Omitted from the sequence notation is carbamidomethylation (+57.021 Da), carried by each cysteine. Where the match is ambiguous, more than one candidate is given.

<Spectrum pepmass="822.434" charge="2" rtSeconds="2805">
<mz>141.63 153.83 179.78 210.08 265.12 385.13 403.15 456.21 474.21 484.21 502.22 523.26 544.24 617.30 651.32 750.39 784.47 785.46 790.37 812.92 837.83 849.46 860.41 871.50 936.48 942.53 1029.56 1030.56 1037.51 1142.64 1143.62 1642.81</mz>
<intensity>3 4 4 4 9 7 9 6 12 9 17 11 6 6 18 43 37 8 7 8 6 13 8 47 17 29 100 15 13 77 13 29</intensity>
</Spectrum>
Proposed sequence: EASDVISASPSALQLR (90%)
Theoretical neutral mass: 1642.8526 Da
Share of listed intensity explained: 57%
Bond coverage: 6 of 15
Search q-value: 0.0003
From protein: Mec2 (Mec2, Q9VWL0)
Residues: 270-285
Stretches of unproven order: E1-D4, P10-R16
Ion assignments:
- b4-H2O, 385.13
- b4, 403.15
- b5-H2O, 484.21
- b5, 502.22
- y7, 784.47
- b9, 860.41
- y8, 871.50
- y9, 942.53
- y10, 1029.56
- y11, 1142.64

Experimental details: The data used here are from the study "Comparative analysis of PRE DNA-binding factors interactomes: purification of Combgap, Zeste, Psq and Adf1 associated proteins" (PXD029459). Material from Drosophila melanogaster was analysed. Sample conditions: strain: S2 cells; material: nuclear extract; extract: immunoprecipitation eluate. Protein digestion was performed with trypsin. Measured on Orbitrap Fusion Lumos.